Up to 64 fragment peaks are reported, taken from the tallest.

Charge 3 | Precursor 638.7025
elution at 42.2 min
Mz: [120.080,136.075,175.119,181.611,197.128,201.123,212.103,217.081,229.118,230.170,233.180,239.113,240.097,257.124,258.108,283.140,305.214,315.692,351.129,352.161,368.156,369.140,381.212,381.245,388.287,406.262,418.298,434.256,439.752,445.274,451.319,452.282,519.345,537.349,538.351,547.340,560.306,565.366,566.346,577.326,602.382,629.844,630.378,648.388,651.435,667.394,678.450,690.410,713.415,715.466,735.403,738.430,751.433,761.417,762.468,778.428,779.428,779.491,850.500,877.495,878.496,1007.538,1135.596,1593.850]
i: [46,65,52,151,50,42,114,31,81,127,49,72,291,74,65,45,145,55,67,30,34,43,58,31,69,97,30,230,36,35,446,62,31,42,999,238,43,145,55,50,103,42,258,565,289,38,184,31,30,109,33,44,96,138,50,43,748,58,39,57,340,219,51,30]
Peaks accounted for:
mz,ion
201.123,int IS
229.118,int VE
240.097,int EQ-H2O
257.124,int QQ
258.108,int EQ
305.214,cleaved tag
381.245,y4-H2O²⁺
406.262,a1
434.256,b1
445.274,y5-H2O²⁺
451.319,y1
519.345,a2
538.351,y2
547.340,b2
630.378,b3-H2O
648.388,b3
651.435,y3
751.433,a4
761.417,b4-H2O
762.468,y4-NH3
779.428,b4
779.491,y4
850.500,a5
878.496,b5
1007.538,b6
1135.596,b7
Rank 1: [+304.2071]-EITMVEQQISK[+304.2071] (high, 99%)
Elemental formula: C71[13C]14H146N16[15N]4O26S | Precursor mass error: +3.5 ppm

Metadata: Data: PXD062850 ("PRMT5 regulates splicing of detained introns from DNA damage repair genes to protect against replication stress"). In terms of species, the sample is from Homo sapiens. The sample: material: Merkel cell carcinoma cells. Protein digestion was performed with trypsin. MS2 spectra: HCD, acquired on Orbitrap Eclipse.